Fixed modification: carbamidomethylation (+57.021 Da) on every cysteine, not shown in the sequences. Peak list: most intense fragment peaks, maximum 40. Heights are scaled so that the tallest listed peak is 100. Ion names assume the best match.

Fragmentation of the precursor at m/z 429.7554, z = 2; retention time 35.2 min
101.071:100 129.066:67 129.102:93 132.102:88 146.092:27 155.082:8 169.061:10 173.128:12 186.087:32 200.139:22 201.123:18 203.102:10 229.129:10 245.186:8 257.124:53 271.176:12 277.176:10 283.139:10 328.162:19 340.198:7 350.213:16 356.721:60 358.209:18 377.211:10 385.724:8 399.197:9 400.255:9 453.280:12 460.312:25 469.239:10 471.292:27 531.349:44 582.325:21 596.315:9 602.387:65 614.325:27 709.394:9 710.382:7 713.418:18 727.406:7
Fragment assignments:
132.10	y(1) +L
245.19	y(2) +L
460.31	y(4) +KS
531.35	y(5) +A
602.39	y(6) +A
129.07	b(2) +AG
257.12	b(3) +Q
328.16	b(4) +A
399.20	b(5) +A
614.33	b(7) +KS
727.41	b(8) +L
713.42	y(7)-NH3
356.72	y(7)-H2O 2+
385.72	y(8)-NH3 2+
596.32	b(7)-H2O
709.39	b(8)-H2O
710.38	b(8)-NH3
101.07	a(2)
229.13	a(3)
173.13	int. SL-CO
186.09	int. GQ
200.14	int. AK
201.12	int. SL
271.18	int. AAK
358.21	int. AAKS
400.26	int. AKSL
Top candidate: AGQAAKSLL 99%
Modifications: none; Chemical formula: C37H67N11O12; Observed mass: 857.496 Da; Order taken from the database: A1-G2, K6-S7

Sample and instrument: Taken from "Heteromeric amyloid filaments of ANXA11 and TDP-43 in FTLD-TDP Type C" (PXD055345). The material is from Homo sapiens. Recorded for this sample: material: prefrontal cortex, sarkosyl-insoluble filament extract; clinical group: FTLD-TDP type C; extract: sarkosyl-insoluble, chymotrypsin digest; fraction: 1. The proteins had been digested by chymotrypsin. The peptide ions were fragmented by HCD; the mass spectrometer was Q Exactive Plus.